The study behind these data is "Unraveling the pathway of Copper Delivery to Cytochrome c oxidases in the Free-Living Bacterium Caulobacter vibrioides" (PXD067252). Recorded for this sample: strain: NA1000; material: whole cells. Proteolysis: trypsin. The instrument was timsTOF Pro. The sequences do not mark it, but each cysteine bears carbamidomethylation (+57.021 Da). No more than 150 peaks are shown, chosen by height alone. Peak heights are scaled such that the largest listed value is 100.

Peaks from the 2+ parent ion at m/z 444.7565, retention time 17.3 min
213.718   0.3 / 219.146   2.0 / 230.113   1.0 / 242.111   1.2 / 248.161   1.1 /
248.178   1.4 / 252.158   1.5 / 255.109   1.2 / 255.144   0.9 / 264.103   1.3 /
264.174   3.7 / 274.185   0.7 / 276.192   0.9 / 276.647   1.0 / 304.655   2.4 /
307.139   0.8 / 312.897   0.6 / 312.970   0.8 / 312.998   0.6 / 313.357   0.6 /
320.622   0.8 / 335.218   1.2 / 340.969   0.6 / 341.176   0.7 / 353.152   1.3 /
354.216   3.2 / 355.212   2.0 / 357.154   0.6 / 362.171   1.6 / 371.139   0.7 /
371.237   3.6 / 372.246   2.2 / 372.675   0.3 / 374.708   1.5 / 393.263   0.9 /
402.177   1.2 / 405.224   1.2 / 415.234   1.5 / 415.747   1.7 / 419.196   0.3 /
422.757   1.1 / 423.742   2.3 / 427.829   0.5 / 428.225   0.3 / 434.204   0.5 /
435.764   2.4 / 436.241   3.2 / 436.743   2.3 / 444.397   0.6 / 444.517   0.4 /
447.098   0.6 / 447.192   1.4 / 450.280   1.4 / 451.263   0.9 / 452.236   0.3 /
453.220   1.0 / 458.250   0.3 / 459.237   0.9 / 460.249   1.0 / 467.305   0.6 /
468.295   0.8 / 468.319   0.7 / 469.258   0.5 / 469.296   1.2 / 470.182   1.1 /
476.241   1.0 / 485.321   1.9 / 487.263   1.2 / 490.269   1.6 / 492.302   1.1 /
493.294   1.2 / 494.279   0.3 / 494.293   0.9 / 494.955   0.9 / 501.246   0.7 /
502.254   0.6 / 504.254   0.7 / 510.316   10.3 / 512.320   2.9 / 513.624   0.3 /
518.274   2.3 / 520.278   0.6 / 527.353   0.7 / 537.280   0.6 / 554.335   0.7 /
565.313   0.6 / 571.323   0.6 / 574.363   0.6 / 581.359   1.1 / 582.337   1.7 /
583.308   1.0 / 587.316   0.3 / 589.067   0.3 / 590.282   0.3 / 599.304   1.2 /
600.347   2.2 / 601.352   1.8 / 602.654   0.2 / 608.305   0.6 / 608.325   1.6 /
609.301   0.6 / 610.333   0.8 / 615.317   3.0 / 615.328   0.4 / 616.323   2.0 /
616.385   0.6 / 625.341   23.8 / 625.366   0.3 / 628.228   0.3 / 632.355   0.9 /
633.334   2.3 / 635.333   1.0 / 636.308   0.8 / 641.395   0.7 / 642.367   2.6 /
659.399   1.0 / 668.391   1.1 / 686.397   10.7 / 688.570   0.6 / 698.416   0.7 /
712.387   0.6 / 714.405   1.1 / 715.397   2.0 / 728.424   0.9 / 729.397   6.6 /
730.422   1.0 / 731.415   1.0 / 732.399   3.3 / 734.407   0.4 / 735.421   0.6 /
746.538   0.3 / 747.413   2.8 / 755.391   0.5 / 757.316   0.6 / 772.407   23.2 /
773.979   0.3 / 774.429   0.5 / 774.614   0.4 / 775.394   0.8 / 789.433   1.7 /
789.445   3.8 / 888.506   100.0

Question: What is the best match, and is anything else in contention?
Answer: VFDRPVR
Posterior probability: 0.99

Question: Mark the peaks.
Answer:
m/z 888.506: precursor
m/z 625.341: y5-NH3
m/z 772.407: y6-NH3
m/z 686.397: a6
m/z 510.316: y4-NH3
m/z 264.174: y4 2+
m/z 371.237: y3
m/z 354.216: y3-NH3
m/z 436.241: precursor-NH3 2+
m/z 615.317: b5
m/z 642.367: y5
m/z 436.743: precursor-NH3 2+ 13C
m/z 518.274: b4
m/z 616.323: b5 13C
m/z 219.146: a2
m/z 789.433: y6
m/z 362.171: b3
m/z 714.405: b6
m/z 274.185: y2
m/z 501.246: b4-NH3

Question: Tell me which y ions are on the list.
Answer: y2, y3, y4, y5 and y6.

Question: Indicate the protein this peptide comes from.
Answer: Cell division protein FtsA (ftsA, A0A0H3C9K0), residues 365 to 371.